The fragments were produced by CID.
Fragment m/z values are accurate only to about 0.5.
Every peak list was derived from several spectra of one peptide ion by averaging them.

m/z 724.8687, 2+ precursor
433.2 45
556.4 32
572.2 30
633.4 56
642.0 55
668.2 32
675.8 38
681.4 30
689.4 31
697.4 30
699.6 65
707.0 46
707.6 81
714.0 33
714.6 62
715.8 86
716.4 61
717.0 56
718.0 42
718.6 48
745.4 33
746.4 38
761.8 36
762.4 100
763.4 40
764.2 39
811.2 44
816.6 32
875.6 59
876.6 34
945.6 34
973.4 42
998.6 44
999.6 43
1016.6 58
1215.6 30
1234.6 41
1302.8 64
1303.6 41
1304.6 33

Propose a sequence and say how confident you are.
TIMDLLEEAQASK, probability 0.99

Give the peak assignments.
762.4 (y7), 715.8 (precursor-18^2), 1302.8 (b12), 875.6 (y8), 1016.6 (b9), 633.4 (y6), 433.2 (y4), 1234.6 (y11), 763.4 (y7+i), 945.6 (b8), 876.6 (y8+i), 816.6 (b7), 556.4 (b5-18), 1215.6 (b11)

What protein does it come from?
Laminin subunit gamma-1 (lamc1, Q1LVF0), residues 1065 to 1077.

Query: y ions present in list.
y4, y6, y7, y8 and y11.

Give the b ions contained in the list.
b7, b8, b9, b11 and b12.